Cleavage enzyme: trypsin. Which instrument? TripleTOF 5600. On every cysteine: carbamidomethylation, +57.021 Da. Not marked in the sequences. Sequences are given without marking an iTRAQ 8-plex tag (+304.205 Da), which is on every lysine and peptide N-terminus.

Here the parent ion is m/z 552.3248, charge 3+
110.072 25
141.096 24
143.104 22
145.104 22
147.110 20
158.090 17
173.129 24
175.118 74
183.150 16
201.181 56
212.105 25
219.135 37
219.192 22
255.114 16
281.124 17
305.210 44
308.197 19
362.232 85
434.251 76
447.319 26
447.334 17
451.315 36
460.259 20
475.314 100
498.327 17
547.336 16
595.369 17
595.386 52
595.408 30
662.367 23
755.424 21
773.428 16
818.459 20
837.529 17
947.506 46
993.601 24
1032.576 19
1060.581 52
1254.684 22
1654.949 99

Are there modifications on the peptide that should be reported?
No reportable modification.

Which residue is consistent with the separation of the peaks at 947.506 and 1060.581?
The step is 113.075; leucine or isoleucine (L/I) has residue mass 113.084 and matches it.

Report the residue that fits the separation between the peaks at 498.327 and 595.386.
A difference of 97.059 is observed; it matches proline (P), residue mass 97.053.

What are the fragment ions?
y1 +R 175.118 | y4 +PLL 498.327 | y5 +P 595.386 | y7 +EL 837.529 | y8 +R 993.601 | b1 +E 434.251 | b2 +I 547.336 | b3 +D 662.367 | b4 +R 818.459 | b5 +E 947.506 | b6 +L 1060.581 | b8 +PP 1254.684 | y1-NH3 158.090 | whole tag 305.210

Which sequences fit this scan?
EIDRELPPLLR
Posterior probability: 0.99
Other candidates: nothing close

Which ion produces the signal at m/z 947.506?
The peak at m/z 947.506 comes from b5, that is, the first 5 residues (EIDRE), charge 1+.

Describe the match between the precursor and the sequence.
theoretical_mz=552.3313; error=-11.8 ppm.

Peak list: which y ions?
y1, y4, y5, y7 and y8.

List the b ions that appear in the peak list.
b1, b2, b3, b4, b5, b6 and b8.